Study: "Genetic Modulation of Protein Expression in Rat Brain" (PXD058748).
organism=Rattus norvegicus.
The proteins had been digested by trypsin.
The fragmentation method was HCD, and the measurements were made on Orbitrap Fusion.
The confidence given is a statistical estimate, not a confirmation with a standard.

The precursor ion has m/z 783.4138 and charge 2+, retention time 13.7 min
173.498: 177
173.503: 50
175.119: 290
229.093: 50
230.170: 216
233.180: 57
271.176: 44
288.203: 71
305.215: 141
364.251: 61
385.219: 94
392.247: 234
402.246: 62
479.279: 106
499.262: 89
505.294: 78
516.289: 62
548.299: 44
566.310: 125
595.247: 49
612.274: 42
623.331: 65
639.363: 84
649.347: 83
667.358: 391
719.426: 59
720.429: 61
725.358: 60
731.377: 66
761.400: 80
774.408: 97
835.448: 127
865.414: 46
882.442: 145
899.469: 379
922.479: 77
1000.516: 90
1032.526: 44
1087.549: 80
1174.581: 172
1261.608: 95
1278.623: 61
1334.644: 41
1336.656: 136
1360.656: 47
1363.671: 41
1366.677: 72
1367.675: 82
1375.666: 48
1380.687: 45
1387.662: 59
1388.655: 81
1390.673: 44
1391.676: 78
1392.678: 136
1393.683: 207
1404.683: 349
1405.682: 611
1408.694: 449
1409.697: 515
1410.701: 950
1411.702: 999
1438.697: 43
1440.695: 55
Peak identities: y1 +R = 175.119, y2 +L = 288.203, y3 +N = 402.246, y4 +N = 516.289, y6 +SQ = 731.377, y8 +PA = 899.469, y9 +T = 1000.516, y10 +S = 1087.549, y11 +S = 1174.581, b1 +[TMTpro]-S = 392.247, b2 +S = 479.279, b3 +S = 566.310, b4 +T = 667.358, b6 +PA = 835.448, b7 +S = 922.479, b10 +QNN = 1278.623, y2-NH3 = 271.176, y3-NH3 = 385.219, y4-NH3 = 499.262, y8-NH3 = 882.442, b3-H2O = 548.299, b4-H2O = 649.347, b8-H2O = 1032.526, b10-NH3 = 1261.608, a1 = 364.251, a4 = 639.363, p-H2O++ = 774.408, internal PASQNN = 612.274, cleaved tag = 305.215
Assignment: [TMTpro]-SSSTPASQNNLR (confidence 99%)
Chemical formula: C57[13C]7H109N19[15N]2O24; Monoisotopic mass: 1564.8130 Da; Intensity explained: 36%; Backbone bonds with an ion: 10 of 11; Source protein: ADP-ribosylation factor-like protein 2-binding protein (Arl2bp, Q4V8C5); Species: Rattus norvegicus; Precursor neutral mass: 1564.813 Da; Stretches of unproven order: P5-A6